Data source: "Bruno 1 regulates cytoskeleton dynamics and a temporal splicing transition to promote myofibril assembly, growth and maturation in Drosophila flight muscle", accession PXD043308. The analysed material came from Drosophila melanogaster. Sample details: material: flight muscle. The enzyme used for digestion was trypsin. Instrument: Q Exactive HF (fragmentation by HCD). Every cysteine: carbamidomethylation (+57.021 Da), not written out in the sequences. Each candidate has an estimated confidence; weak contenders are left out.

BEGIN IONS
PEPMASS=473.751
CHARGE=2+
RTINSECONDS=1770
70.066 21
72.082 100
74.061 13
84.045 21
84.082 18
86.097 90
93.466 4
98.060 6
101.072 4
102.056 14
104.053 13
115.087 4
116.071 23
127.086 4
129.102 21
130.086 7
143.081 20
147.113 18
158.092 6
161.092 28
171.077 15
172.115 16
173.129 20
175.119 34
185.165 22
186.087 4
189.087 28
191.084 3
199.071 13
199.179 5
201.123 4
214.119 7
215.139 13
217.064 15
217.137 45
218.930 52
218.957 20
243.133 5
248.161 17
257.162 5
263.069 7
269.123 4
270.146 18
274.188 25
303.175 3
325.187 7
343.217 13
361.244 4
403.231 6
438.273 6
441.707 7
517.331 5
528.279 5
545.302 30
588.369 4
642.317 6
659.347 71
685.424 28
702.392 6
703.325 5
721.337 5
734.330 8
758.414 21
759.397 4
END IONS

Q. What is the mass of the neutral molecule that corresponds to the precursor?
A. 945.487 Da, which is the difference m/z − 1.00728 multiplied by 2.

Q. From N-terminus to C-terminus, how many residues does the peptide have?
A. Length: 9 residues.

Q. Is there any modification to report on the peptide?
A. Modifications to report: none.

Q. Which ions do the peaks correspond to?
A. 175.119: y1 +R | 274.188: y2 +V | 403.231: y3 +E | 545.302: y5 +AA | 659.347: y6 +N | 758.414: y7 +V | 189.087: b2 +ST | 158.092: y1-NH3 | 257.162: y2-NH3 | 528.279: y5-NH3 | 642.317: y6-NH3 | 171.077: b2-H2O | 270.146: b3-H2O | 161.092: a2 | 72.082: immonium V | 74.061: immonium T | 84.045: immonium E-H2O | 102.056: immonium E

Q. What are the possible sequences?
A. STVNAAEVR, 99%

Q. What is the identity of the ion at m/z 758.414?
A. The peak at m/z 758.414 comes from y7, that is, the last 7 residues (VNAAEVR), charge 1+.

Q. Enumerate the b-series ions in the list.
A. b2.

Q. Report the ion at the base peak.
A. It is immonium V at m/z 72.082: the immonium ion of valine.